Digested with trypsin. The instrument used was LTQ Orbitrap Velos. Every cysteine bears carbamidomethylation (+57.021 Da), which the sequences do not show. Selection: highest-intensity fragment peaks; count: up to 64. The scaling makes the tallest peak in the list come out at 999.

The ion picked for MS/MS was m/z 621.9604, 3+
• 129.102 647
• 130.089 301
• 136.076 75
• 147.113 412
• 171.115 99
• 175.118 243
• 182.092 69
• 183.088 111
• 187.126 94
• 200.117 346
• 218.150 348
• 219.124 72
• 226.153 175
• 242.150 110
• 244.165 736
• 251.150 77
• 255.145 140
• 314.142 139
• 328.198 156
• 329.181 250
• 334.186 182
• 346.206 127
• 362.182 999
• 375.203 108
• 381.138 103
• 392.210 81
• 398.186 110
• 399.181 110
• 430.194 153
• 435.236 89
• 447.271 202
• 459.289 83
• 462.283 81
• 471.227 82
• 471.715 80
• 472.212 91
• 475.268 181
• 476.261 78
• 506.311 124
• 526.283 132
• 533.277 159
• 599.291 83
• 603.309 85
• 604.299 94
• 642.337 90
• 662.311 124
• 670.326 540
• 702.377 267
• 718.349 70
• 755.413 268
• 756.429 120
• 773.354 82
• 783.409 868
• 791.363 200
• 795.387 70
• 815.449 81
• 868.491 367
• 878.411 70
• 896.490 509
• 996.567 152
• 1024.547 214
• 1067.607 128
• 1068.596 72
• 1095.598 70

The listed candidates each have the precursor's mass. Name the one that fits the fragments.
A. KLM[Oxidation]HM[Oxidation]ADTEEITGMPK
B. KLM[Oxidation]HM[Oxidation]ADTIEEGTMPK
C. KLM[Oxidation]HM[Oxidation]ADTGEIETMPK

B. For the b and y ions, the match counts are 6 for A, 9 for B and 6 for C.

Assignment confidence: 99%
Peak identities: 129.102 is y1-H2O, 147.113 is y1, 226.153 is y2-H2O, 244.165 is y2, 375.203 is y3, 430.194 is b7 2+, 462.283 is b4-CH4SO, 471.715 is b8-H2O 2+, 472.212 is b8-NH3 2+, 476.261 is y4, 526.283 is b4, 533.277 is y5, 662.311 is y6, 773.354 is y7-H2O, 791.363 is y7, 795.387 is b7-CH4SO